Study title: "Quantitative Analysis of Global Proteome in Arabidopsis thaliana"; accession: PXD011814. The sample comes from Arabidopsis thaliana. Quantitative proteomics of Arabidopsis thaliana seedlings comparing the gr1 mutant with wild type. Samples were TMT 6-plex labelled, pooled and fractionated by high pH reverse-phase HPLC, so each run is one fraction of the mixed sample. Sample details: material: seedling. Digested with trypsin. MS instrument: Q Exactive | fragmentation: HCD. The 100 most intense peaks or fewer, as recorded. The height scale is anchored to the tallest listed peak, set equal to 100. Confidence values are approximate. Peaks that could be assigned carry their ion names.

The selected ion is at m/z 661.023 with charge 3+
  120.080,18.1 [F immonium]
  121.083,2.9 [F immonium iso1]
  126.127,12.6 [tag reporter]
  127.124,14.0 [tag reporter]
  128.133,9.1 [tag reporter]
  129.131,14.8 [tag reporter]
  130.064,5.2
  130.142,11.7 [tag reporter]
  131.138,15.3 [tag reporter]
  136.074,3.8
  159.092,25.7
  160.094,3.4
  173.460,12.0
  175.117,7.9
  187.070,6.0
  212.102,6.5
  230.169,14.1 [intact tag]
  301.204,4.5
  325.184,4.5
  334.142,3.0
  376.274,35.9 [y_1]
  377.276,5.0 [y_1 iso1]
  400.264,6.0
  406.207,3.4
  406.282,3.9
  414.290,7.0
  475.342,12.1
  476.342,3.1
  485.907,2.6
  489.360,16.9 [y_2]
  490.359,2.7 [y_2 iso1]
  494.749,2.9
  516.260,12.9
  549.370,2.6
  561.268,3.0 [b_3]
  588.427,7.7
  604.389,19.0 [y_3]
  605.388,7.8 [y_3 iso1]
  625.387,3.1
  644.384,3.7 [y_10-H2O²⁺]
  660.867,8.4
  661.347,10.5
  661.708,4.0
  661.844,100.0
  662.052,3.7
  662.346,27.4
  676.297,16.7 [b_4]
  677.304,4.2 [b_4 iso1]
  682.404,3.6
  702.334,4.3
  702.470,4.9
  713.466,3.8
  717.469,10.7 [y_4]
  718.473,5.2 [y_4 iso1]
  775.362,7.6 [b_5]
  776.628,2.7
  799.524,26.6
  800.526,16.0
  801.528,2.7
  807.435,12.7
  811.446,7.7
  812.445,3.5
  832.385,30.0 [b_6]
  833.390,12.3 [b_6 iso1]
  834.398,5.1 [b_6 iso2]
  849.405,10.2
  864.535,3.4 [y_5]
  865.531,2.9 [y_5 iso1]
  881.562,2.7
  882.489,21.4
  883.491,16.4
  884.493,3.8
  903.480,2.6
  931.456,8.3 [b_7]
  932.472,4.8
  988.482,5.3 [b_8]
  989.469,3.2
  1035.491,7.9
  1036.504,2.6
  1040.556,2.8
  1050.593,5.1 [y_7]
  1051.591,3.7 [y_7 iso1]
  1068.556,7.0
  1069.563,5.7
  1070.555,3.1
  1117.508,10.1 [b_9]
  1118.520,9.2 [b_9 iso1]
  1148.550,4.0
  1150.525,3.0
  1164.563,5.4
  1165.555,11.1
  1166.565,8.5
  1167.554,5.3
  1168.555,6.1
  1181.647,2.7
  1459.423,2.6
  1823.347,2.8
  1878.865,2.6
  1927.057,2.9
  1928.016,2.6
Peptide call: [TMT6plex]-SEDDVGVGEFLDLK[TMT6plex]
Estimated probability: 99%
Competing matches: none close
PTMs: a TMT 6/10/11-plex tag on the N-terminus and a TMT 6/10/11-plex tag on K14
Molecular formula: C82[13C]8H143N17[15N]2O30
Theoretical neutral mass: 1980.0457 Da
Backbone bonds with an ion: 11 of 13
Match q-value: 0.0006
Neutral mass: 1980.047 Da
Further peaks fit a co-eluting peptide: [TMT6plex]-ALPNGEAWIPNLVK[TMT6plex], charge 3, m/z 660.73; its peaks: b_2 414.29, y_2 475.34, y_3 588.43, b_4 625.39, b_5 682.40, y_4 702.47, y_5 799.52, b_6 811.45, b_7 882.49, b_8 1068.56, b_9 1181.65